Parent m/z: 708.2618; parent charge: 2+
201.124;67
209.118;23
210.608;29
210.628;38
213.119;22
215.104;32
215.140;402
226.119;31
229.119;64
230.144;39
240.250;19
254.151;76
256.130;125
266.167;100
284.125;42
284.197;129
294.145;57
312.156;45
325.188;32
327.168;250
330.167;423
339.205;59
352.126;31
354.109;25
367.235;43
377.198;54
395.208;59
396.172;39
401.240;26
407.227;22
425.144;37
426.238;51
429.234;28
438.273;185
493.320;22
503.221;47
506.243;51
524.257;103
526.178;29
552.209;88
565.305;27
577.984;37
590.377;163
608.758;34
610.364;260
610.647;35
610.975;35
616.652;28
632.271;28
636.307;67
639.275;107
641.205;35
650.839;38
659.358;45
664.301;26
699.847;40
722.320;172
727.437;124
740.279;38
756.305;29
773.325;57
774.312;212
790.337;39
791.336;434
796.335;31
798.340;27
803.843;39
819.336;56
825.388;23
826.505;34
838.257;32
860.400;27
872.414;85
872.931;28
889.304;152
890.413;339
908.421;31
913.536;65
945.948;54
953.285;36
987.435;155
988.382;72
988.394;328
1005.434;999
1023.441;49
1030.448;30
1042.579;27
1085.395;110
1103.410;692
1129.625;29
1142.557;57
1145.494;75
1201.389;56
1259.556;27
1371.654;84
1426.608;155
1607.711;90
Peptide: TLDVS[+79.9663]T[+79.9663]DEEDK[+4.0251]
Certainty: confident
Chemical formula: C50H80[2H]4N12O31P2; Theoretical neutral mass: 1414.5092 Da; Matched intensity: 29%; Protein: Intron Large complex component GCFC2 (GCFC2, P16383); Species: Homo sapiens; Neutral mass: 1414.509 Da
Annotated peaks: 215.14 = b2, 266.17 = y2, 312.16 = b3-H2O, 330.17 = b3, 377.20 = y3-H2O, 395.21 = y3, 401.24 = a4, 429.23 = b4, 506.24 = y4-H2O, 524.26 = y4, 552.21 = y9-H3PO4^2, 608.76 = y10-H3PO4^2, 639.28 = y5, 722.32 = y6-H3PO4, 889.30 = y7-H3PO4, 988.38 = y8-H3PO4, 1103.41 = y9-H3PO4, 1201.39 = y9

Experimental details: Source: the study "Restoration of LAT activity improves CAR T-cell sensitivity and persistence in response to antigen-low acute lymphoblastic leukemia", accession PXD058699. Sample species: Homo sapiens. Peptides were produced with trypsin as the protease. The mass spectrometer used for acquisition was Q Exactive HF-X. These are deconvoluted peaks, so an ion of higher charge, the precursor included, can appear at its 1+ m/z.